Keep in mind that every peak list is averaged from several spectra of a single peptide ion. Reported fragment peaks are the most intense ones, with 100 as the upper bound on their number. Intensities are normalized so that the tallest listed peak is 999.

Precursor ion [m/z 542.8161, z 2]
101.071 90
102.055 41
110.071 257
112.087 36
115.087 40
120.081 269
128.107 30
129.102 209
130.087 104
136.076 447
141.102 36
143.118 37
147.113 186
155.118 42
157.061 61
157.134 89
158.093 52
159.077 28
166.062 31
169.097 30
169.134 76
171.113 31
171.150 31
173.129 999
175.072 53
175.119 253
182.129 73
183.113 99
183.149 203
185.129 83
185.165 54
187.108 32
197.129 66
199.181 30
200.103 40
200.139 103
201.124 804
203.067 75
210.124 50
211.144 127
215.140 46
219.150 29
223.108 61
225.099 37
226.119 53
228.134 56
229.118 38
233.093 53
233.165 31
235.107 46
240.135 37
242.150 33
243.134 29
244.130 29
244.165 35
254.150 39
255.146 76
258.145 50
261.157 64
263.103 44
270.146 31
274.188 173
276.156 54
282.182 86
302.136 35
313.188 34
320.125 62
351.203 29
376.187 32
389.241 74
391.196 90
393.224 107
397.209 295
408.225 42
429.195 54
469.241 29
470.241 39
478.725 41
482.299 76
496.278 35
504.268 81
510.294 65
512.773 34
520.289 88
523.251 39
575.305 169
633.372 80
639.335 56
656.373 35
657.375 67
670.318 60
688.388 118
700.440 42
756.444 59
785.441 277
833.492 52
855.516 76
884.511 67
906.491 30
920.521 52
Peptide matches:
* TVVPLADLEK 99%
Modifications: none
Chemical formula: C49H85N11O16
Intensity explained: 43%
Bonds covered: 8 of 9
Protein's organism: Escherichia coli
What each peak is: imm(E) (102.055), y1-H2O (129.102), y1-NH3 (130.087), y1 (147.113), a2 (173.129), b2-H2O (183.113), b2 (201.124), y2-H2O (258.145), y2 (276.156), b3-H2O (282.182), y3 (389.241), y7++ (393.224), int PLAD (397.209), int ADLE (429.195), y4 (504.268), int PLADL (510.294), y5 (575.305), int PLADLE (639.335), y6 (688.388), y7 (785.441), y8 (884.511)

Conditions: This sample is of Escherichia coli origin. Method used for fragmentation: HCD.